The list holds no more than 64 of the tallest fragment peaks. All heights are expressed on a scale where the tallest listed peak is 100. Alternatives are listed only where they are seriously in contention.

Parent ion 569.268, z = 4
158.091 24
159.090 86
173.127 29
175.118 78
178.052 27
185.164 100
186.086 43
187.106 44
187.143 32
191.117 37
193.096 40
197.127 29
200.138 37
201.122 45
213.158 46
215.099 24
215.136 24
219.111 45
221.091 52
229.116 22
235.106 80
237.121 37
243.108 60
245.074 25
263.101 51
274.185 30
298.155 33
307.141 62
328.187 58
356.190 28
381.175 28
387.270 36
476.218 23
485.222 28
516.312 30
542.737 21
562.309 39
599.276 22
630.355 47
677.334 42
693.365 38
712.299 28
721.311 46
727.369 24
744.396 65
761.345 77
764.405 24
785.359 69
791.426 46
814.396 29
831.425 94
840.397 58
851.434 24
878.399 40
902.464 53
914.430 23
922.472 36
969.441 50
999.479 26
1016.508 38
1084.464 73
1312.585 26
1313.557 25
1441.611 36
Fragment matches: 159.090 (immonium W), 193.096 (a2), 221.091 (b2), 243.108 (internal GAN), 307.141 (y2), 356.190 (internal GANL), 476.218 (y7-H2O++), 485.222 (y7++), 542.737 (y8++), 562.309 (y4), 599.276 (y9++), 677.334 (y5), 721.311 (y11++), 785.359 (y12++), 840.397 (y6), 878.399 (y13++), 969.441 (y7), 1084.464 (y8), 1312.585 (y10), 1441.611 (y11)
Possible identities:
* YGANLWKEDIDEYDRVC[Carbamidomethyl]K (prob. 0.99)
Matched intensity: 34%; Cleavages seen: 12 of 17; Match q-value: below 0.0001; Protein: Phosphoadenosine phosphosulphate reductase domain-containing protein (PHATR_25956, B5Y5U1); Position in protein: 159-176; Protein's organism: Phaeodactylum tricornutum; Observed mass: 2273.043 Da; Residues whose order the peaks leave open: Y1-G2, A3-L5, R15-V16, C17-K18
Looks chimeric with: VLDVTYNASNNELVR (3+), giving 175.118 (y1), 213.158 (b2), 274.185 (y2), 328.187 (b3), 387.270 (y3), 516.312 (y4), 630.355 (y5), 744.396 (y6), 831.425 (y7), 902.464 (y8), 1016.508 (y9)

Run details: organism=Phaeodactylum tricornutum. Sample conditions: material: cells. The peptides come from proteins digested with trypsin. Mass spectrometer used: Q Exactive Plus.